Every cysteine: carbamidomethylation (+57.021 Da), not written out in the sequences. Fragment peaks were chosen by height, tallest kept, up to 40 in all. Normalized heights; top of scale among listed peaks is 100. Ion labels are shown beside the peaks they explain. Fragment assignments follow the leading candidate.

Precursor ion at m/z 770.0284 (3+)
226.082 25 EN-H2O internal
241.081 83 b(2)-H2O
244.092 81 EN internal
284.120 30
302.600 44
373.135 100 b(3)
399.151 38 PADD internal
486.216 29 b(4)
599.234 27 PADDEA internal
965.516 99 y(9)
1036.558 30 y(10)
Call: [Acetyl]-SENLSTAPADDEAPSAHAIQNK
P(correct): 0.60
Neutral mass: 2307.063 Da

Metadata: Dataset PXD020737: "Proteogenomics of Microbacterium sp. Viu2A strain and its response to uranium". Sampled organism(s): Microbacterium sp. Proteins separated briefly by SDS-PAGE, excised as polyacrylamide bands, trypsin-digested; peptides analysed by nanoLC-MS/MS on a Q Exactive HF with a 180-min gradient. Sample details: strain: Viu2A. The peptides come from proteins digested with trypsin. Spectra were acquired on Q Exactive HF.